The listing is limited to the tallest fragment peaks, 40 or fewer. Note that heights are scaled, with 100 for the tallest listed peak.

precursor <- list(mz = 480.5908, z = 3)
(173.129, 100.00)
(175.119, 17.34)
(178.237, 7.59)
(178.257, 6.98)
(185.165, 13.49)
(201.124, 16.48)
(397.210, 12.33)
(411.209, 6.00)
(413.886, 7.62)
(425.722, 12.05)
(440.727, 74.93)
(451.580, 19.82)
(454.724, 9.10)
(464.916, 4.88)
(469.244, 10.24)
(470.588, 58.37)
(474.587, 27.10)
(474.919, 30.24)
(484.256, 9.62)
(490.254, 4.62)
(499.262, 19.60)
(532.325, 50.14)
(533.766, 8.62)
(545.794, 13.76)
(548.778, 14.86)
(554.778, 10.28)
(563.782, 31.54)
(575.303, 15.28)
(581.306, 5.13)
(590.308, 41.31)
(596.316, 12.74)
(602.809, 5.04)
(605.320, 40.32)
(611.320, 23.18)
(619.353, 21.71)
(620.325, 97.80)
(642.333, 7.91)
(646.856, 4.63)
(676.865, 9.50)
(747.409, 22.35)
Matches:
1. SLLEVLQSPLFR + a calcium ion in place of two protons (+37.947 Da) (site open) [90%]
Observed mass: 1438.751 Da
Assignments:
175.119 y1
532.325 y4
619.353 y5
747.409 y6
563.782 y9++
620.325 y10++
413.886 y10+++
676.865 y11++
451.580 y11+++
201.124 b2
554.778 y9-H2O++
611.320 y10-H2O++
173.129 a2
474.587 p-H2O+++
474.919 p-NH3+++

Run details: The sample analysed here came from Moorella thermoacetica ATCC 39073. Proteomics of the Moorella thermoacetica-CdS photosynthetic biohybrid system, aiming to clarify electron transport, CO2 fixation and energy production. Conditions of this sample: strain: ATCC 39073. Digestion of the proteins employed trypsin. The peptide ions were fragmented by HCD; the mass spectrometer was Orbitrap Fusion Lumos.